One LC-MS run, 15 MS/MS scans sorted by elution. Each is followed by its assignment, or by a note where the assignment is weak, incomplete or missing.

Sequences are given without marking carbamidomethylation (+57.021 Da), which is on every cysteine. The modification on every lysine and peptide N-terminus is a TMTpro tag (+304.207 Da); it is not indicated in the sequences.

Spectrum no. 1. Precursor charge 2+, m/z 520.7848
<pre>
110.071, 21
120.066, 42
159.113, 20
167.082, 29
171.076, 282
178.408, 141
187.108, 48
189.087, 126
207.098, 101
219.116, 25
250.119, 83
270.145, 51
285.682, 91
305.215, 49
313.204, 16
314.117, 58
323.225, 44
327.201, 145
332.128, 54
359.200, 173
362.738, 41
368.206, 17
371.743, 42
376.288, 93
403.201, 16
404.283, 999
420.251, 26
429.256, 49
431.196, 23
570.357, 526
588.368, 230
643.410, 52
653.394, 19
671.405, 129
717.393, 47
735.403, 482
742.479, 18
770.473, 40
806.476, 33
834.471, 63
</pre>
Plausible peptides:
#1 VPSM(ox)VST | 99%
Peak labels:
120.07: y1
207.10: y2
404.28: b1
588.37: b3
735.40: b4
834.47: b5
189.09: y2-18
570.36: b3-18
671.41: b4-64
717.39: b4-18
770.47: b5-64
376.29: a1
806.48: a5
159.11: internal VS-28
187.11: internal VS
314.12: internal PSM(ox)-18
332.13: internal PSM(ox)
431.20: internal PSM(ox)V
305.22: tag ion

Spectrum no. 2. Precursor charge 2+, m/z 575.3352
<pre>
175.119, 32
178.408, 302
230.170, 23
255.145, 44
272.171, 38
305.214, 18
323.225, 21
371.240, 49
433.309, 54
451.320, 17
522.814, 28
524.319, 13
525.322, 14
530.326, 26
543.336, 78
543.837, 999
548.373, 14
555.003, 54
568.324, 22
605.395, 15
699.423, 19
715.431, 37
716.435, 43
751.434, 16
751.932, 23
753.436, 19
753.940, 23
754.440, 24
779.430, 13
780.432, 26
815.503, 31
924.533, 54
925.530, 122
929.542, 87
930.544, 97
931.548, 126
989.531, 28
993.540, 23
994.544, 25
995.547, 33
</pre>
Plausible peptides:
#1 M(ox)VVEVPR | 50%
#2 something unlisted | 50%
Peak labels:
175.12: y1
272.17: y2
371.24: y3
779.43: b4
255.15: y2-17
715.43: b4-64
751.43: a4
543.34: prec-64^2+
305.21: tag ion

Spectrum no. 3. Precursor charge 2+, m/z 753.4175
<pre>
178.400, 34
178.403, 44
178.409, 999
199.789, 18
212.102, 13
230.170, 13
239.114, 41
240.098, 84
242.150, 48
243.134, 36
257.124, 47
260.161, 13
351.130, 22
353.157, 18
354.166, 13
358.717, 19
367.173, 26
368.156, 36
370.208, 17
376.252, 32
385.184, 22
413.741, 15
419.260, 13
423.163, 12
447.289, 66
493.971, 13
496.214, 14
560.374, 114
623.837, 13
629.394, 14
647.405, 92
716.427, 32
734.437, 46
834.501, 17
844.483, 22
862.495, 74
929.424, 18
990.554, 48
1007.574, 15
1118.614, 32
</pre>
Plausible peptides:
#1 AALSSQQQQQL | 99%
Peak labels:
260.16: y2
376.25: b1
447.29: b2
560.37: b3
647.41: b4
734.44: b5
862.50: b6
990.55: b7
1118.61: b8
242.15: y2-18
243.13: y2-17
370.21: y3-18
929.42: y8-17
629.39: b4-18
716.43: b5-18
844.48: b6-18
834.50: a6
385.18: internal QQQ

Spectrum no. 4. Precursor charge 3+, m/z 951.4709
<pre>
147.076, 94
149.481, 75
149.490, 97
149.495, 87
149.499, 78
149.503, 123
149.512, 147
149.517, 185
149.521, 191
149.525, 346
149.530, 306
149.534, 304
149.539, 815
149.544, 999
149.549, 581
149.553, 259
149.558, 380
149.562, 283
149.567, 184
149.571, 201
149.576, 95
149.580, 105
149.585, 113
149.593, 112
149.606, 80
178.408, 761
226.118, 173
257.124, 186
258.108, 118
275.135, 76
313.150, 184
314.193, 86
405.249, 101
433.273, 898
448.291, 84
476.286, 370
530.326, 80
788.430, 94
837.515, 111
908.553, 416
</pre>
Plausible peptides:
#1 QPPPLAPQSPQGGVM(ox)GGSNSNQQQQ | 75%
#2 QPPPLAPQSP(ox)QGGVMGGSNSNQQQQ | 5%
#3 QPPPLAP(ox)QSPQGGVMGGSNSNQQQQ | 5%
The fragments leave the site open.
Peak labels, taking the likeliest candidate:
147.08: y1
275.14: y2
433.27: b1
530.33: b2
837.52: b5
908.55: b6
257.12: y2-18
258.11: y2-17

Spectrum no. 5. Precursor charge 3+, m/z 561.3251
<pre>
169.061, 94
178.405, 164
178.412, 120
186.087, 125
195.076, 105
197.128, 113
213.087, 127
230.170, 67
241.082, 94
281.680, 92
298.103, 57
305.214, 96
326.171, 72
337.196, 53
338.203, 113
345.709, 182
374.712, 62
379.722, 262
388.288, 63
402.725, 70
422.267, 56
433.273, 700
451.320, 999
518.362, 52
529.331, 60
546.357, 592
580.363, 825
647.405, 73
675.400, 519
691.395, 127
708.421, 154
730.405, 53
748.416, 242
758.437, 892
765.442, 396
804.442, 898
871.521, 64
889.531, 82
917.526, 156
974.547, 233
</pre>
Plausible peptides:
#1 QLET(fo)LGQEK | 90%
Peak labels:
451.32: y1
580.36: y2
708.42: y3
765.44: y4
433.27: b1
546.36: b2
675.40: b3
804.44: b4
917.53: b5
974.55: b6
281.68: y2-18^2+
691.40: y3-17
345.71: y3-18^2+
748.42: y4-17
374.71: y4-17^2+
529.33: b2-17
518.36: a2
647.41: a3
889.53: a5
186.09: internal GQ
305.21: tag ion

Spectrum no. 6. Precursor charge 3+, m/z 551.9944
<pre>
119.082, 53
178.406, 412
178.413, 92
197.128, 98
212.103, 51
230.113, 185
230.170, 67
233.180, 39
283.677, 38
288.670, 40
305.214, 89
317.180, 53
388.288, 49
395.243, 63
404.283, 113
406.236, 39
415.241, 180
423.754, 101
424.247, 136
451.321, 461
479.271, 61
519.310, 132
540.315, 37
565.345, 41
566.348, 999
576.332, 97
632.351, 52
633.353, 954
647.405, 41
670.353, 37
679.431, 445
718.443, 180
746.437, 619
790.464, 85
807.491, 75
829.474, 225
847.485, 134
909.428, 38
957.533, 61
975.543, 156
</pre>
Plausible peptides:
#1 VDGGLTQIDK | 99%
Peak labels:
451.32: y1
566.35: y2
283.68: y2^2+
679.43: y3
807.49: y4
404.28: b1
519.31: b2
576.33: b3
633.35: b4
746.44: b5
847.49: b6
975.54: b7
790.46: y4-17
395.24: y4-18^2+
829.47: b6-18
957.53: b7-18
718.44: a5
212.10: internal TQ-18
230.11: internal TQ
305.21: tag ion

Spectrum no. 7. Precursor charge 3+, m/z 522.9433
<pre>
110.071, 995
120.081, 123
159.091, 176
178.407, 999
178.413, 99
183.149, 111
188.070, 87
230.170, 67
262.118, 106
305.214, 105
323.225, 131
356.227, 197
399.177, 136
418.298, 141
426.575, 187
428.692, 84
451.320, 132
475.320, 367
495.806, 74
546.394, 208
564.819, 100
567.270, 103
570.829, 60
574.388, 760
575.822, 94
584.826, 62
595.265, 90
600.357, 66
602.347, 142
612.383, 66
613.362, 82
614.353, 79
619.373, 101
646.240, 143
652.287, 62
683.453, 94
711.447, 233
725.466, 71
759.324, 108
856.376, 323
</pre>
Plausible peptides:
#1 LGVHPLSCHGW | 99%
Peak labels:
262.12: y2
399.18: y3
646.24: y5
759.32: y6
856.38: y7
428.69: y7^2+
418.30: b1
475.32: b2
574.39: b3
711.45: b4
356.23: b4^2+
584.83: b8^2+
495.81: b7-18^2+
575.82: b8-18^2+
546.39: a3
683.45: a4
595.27: internal PLSCH
652.29: internal PLSCHG
110.07: immonium H
159.09: immonium W
305.21: tag ion

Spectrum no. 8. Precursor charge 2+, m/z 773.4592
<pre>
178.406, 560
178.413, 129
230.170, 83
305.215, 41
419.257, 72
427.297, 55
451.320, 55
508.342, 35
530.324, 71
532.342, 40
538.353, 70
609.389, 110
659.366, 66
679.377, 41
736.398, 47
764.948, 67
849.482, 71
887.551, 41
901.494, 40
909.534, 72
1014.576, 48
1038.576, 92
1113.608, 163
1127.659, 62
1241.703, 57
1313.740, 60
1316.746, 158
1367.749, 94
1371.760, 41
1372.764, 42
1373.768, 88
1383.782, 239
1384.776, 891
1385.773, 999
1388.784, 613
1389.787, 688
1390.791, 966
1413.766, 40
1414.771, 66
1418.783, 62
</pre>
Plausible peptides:
#1 NIILEEGK, carrying a sodium ion in place of a proton (+21.982 Da) at an undetermined site | 40%
#2 something unlisted | 60%
Peak labels:
451.32: y1
508.34: y2
659.37: y3
901.49: y5
1014.58: y6
1127.66: y7
419.26: b1
532.34: b2
887.55: b5
1038.58: b6
764.95: prec-17^2+
305.22: tag ion

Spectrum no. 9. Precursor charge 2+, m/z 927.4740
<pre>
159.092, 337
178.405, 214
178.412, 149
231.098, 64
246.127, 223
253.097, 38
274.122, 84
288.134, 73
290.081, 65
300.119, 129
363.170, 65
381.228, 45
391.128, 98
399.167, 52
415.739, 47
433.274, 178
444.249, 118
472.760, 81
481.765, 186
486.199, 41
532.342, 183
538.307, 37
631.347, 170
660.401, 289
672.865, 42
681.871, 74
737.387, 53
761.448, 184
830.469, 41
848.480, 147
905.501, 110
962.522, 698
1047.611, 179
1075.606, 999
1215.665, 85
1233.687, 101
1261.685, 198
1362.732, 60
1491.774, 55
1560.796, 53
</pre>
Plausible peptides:
#1 QVQTSGGLWTECIA | 99%
Peak labels:
363.17: y3
433.27: b1
532.34: b2
660.40: b3
761.45: b4
848.48: b5
905.50: b6
962.52: b7
1075.61: b8
1261.69: b9
1362.73: b10
1491.77: b11
830.47: b5-18
1047.61: a8
1233.69: a9
231.10: internal TE
246.13: internal CI-28
274.12: internal CI
288.13: internal WT
290.08: internal EC
391.13: internal TEC
159.09: immonium W

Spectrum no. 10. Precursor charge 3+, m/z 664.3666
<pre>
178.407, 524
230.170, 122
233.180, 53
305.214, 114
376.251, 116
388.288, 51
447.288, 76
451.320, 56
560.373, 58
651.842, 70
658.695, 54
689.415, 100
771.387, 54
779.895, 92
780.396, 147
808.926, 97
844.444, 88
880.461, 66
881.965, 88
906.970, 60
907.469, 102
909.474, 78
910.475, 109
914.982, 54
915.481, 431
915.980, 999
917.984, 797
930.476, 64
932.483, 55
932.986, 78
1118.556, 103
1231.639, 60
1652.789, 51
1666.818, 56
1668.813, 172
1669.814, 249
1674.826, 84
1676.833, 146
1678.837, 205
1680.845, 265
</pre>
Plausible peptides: unknown

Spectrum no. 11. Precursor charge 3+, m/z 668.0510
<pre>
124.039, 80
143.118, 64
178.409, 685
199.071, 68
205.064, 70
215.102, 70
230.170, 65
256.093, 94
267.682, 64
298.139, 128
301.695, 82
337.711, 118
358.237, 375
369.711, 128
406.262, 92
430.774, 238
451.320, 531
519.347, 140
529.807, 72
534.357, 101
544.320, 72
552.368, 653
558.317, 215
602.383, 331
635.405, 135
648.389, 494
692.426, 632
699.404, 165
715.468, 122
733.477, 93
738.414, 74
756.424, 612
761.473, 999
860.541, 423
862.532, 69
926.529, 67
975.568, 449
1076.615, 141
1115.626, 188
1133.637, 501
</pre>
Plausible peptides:
#1 TLT(fo)IVDTGIGM(ox)TK | 45%
#2 TLT(fo)LVDTGIGM(ox)TK | 45%
Leucine and isoleucine cannot be told apart here.
Peak labels, taking the likeliest candidate:
451.32: y1
552.37: y2
699.40: y3
756.42: y4
926.53: y6
406.26: b1
519.35: b2
648.39: b3
761.47: b4
860.54: b5
975.57: b6
1076.62: b7
1133.64: b8
534.36: y2-18
267.68: y2-18^2+
635.41: y3-64
692.43: y4-64
738.41: y4-18
369.71: y4-18^2+
862.53: y6-64
1115.63: b8-18
733.48: a4
205.06: internal GM(ox)
215.10: internal VD

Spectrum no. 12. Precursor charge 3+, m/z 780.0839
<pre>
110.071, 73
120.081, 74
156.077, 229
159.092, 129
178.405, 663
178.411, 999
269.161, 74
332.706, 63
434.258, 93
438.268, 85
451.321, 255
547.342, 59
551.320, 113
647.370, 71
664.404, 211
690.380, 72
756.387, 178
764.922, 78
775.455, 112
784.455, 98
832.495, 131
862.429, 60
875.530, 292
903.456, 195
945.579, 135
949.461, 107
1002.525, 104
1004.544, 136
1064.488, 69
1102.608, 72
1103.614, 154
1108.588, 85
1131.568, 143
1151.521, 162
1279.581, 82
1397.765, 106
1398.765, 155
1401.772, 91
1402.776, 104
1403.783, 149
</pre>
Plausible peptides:
#1 M(ox)VIPALIQSDSGDSIEVSR selected as M+1 | 99%
Peak labels:
690.38: y6
862.43: y8
949.46: y9
1064.49: y10
1151.52: y11
1279.58: y12
551.32: b2
664.40: b3
832.50: b5
945.58: b6

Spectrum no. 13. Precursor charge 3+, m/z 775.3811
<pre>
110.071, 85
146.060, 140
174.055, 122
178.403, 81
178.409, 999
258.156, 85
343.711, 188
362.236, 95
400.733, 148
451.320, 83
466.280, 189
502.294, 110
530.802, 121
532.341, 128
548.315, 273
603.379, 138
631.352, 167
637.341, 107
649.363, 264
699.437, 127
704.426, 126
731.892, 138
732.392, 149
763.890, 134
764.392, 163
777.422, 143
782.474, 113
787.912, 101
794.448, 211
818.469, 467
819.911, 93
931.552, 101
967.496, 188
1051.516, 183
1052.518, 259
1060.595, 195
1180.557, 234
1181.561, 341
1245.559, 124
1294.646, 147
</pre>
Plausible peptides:
#1 GWTQW(kyn)IEGDELHLEM(ox)R | 40%
#2 something unlisted | 60%
Peak labels:
362.24: b1
548.32: b2
649.36: b3
777.42: b4
967.50: b5
258.16: y2-64
637.34: y5-64
1051.52: y9-64
1180.56: y10-64
631.35: b3-18
110.07: immonium H
1181.56: y10-64 iso1

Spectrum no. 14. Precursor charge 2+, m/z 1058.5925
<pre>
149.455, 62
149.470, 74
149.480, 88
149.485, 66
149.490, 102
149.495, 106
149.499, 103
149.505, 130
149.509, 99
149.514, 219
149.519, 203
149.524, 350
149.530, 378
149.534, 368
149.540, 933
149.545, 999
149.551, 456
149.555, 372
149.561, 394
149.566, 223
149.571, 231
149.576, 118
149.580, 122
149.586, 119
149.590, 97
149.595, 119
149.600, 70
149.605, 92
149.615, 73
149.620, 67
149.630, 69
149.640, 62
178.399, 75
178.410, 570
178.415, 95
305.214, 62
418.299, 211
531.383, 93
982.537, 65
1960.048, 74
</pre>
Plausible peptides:
#1 ILTTNTWSSELS(fo)K | 10%
#2 ILTTNTWS(fo)SELSK | 10%
#3 ILTTNTWSS(fo)ELSK | 10%
#4 something unlisted | 70%
The fragments leave the site open.
Peak labels, taking the likeliest candidate:
982.54: y6
418.30: b1
531.38: b2
305.21: tag ion

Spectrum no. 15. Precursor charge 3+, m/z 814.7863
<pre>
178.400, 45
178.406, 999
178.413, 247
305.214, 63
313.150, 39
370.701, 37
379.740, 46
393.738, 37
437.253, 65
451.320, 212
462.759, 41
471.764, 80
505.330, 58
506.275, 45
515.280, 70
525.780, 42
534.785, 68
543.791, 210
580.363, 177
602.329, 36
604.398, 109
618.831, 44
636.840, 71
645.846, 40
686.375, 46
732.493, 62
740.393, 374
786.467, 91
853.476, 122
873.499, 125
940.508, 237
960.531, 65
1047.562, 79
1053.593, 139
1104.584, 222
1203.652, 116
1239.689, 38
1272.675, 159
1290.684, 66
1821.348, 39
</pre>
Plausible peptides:
#1 SLVE(-h2o)ASSSGVSVLSLCEK | 85%
#2 something unlisted | 15%
Peak labels:
451.32: y1
580.36: y2
740.39: y3
370.70: y3^2+
853.48: y4
940.51: y5
1053.59: y6
1239.69: y8
505.33: b2
604.40: b3
786.47: b5
873.50: b6
960.53: b7
1047.56: b8
1104.58: b9
1203.65: b10
1290.68: b11
1272.68: b11-18
305.21: tag ion

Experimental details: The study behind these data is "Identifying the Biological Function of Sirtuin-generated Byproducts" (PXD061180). The sample was obtained from Homo sapiens. The sample: strain: HCT116; material: cell lysate; extract: soluble fraction after 48-58 °C heat gradient; multiplexed treatments: water control, O-acetyl-ADP-ribose, ADP-ribose, nicotinamide, NAD, AMP (1 mM each). Proteins were digested with trypsin. Spectra were acquired by HCD fragmentation; the instrument was Orbitrap Fusion Lumos.